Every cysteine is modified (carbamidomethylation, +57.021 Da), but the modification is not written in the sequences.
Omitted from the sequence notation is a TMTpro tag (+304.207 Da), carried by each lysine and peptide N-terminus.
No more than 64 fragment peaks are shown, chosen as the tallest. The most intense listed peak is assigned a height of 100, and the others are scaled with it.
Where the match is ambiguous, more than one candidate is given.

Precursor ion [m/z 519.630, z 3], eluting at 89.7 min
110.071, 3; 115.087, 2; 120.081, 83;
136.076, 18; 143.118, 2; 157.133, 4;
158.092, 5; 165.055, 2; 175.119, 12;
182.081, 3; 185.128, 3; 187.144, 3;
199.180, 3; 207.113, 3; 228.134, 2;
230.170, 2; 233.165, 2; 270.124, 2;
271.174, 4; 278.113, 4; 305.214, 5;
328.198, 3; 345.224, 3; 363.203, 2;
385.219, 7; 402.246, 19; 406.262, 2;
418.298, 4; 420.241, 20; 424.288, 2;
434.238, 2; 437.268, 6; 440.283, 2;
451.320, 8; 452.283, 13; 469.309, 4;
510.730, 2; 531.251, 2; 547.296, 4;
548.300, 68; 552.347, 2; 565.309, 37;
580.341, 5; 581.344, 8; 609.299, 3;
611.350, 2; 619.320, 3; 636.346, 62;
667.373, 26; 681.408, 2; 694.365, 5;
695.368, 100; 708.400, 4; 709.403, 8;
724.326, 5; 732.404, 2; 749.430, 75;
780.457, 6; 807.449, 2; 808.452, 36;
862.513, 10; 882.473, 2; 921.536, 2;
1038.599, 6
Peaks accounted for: {"175.119": "y1", "345.224": "y3", "402.246": "y4", "565.309": "y5", "636.346": "y6", "749.430": "y7", "862.513": "y8", "420.241": "b1", "548.300": "b2", "695.368": "b3", "808.452": "b4", "921.536": "b5", "158.092": "y1-NH3", "271.174": "y2-NH3", "328.198": "y3-NH3", "385.219": "y4-NH3", "619.320": "y6-NH3", "732.404": "y7-NH3", "667.373": "a3", "780.457": "a4", "157.133": "int. IA-CO", "185.128": "int. IA", "228.134": "int. GGL", "278.113": "int. YGG", "120.081": "immonium F", "136.076": "immonium Y", "305.214": "whole tag"}
Peptide call: DQFIIAYGGLR
Probability: 99%
Mods: only the fixed ones
Calculated monoisotopic mass: 1555.8683 Da
Explained intensity: 82%
Bonds covered: 9 of 10
Residues the ladder does not order: G9-L10

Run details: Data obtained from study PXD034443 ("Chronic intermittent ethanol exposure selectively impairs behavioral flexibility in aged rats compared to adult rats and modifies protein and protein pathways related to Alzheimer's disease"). Species of origin: Rattus norvegicus. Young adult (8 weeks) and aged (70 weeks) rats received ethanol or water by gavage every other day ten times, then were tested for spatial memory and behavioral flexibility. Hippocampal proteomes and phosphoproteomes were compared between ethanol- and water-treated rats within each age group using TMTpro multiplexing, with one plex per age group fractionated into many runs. Sample conditions: material: hippocampus; time: young adult (8 weeks old at start); tmt mix: ethanol gavage and water gavage rats; fraction: 8. Protein digestion was performed with trypsin. Acquisition instrument: Q Exactive HF.